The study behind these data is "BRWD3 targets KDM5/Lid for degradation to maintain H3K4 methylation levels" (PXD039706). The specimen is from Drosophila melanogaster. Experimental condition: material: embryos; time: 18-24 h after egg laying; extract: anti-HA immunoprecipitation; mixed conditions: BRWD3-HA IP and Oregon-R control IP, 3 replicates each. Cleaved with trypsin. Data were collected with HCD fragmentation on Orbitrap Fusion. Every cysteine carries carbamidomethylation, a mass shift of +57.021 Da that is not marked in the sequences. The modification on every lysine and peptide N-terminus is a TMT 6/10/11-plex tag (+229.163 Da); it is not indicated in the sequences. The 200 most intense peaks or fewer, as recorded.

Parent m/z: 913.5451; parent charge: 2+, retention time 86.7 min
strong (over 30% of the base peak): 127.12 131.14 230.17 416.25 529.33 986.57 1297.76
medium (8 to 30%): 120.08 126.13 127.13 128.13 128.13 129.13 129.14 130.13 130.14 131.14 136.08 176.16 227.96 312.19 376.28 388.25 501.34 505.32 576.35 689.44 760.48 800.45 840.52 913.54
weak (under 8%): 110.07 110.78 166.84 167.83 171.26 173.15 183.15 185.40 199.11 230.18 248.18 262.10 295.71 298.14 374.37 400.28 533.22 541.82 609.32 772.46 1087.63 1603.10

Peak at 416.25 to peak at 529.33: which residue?
The step is 113.08; leucine or isoleucine (L/I) has residue mass 113.08 and matches it.

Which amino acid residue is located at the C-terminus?
K, that is, lysine.

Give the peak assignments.
376.28 (y1); 505.32 (y2); 576.35 (y3); 689.44 (y4); 760.48 (y5); 986.57 (y7); 1087.63 (y8); 1297.76 (y10); 416.25 (b1); 529.33 (b2); 840.52 (b5); 388.25 (a1); 501.34 (a2); 913.54 (parent^2); 199.11 (TP internal); 298.14 (PEA internal); 312.19 (PLT internal); 609.32 (PLTPEA internal); 230.17 (whole tag); 126.13 (reporter ion); 127.12 (reporter ion); 127.13 (reporter ion); 128.13 (reporter ion); 128.13 (reporter ion); 129.13 (reporter ion); 129.14 (reporter ion); 130.13 (reporter ion); 130.14 (reporter ion); 131.14 (reporter ion); 131.14 (reporter ion)

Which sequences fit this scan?
WLPLTPEAIAEK [99%]

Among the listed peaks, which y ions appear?
y1, y2, y3, y4, y5, y7, y8 and y10.